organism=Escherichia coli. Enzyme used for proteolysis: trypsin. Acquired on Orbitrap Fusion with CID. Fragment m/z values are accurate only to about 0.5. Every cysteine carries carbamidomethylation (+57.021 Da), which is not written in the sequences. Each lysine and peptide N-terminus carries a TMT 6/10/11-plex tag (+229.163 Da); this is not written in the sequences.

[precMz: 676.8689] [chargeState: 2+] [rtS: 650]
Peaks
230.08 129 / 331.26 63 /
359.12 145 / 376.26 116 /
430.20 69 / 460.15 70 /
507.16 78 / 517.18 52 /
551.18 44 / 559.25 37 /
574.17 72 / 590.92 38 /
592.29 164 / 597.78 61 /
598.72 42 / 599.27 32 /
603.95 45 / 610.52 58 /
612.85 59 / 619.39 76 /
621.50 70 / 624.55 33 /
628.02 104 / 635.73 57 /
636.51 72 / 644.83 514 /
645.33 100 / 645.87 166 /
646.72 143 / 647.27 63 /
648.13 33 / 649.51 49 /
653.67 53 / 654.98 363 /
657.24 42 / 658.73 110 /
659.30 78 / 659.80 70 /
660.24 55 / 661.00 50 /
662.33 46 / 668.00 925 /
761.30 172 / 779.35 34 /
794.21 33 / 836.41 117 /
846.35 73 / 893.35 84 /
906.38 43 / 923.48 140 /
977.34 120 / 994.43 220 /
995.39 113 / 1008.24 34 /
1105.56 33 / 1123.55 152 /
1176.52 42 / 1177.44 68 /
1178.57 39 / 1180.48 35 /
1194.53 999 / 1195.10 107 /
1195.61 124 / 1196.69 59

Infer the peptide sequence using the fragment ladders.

Precursor: m/z 676.8689; charge: 2+; neutral mass: 1351.723 Da.

y-ion series, C-terminus onward, starting at 19.018 (water plus a proton):
y1 376.26: +357.24 = K(+229.16)
y2 507.16: +130.90 = M
y ion 779.35: +272.19 = an open gap
y ion 836.41: +57.06 = G
y ion 923.48: +87.07 = S
y ion 994.43: +70.95 = A
Last y ion to MH+: 358.30 = E with the terminal +229.16

From a start of one proton (1.007), the b ions read from the N-terminal end:
b1 359.12: +358.11 = E with the terminal +229.16
b2 430.20: +71.08 = A
b3 517.18: +86.98 = S
b4 574.17: +56.99 = G
b ion 846.35: +272.18 = an open gap
b ion 977.34: +130.99 = M
Difference between MH+ less water and the last b ion: 357.38 = K(+229.16)

What the steps support is EASG[272.18]MK; they leave the rest open.

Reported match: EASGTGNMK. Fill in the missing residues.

272.18: TGN, 272.112 by calculation
Its calculated mass is 1351.717 Da, and the precursor gives 1351.723.

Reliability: 99%
Identified fragments:
359.12 b1
376.26 y1
430.20 b2
507.16 y2
517.18 b3
574.17 b4
647.27 a5
657.24 b5-H2O
668.00 prec-H2O++
761.30 y5-H2O
779.35 y5
836.41 y6
846.35 b7
906.38 y7-NH3
923.48 y7
977.34 b8
994.43 y8
995.39 y8 isotope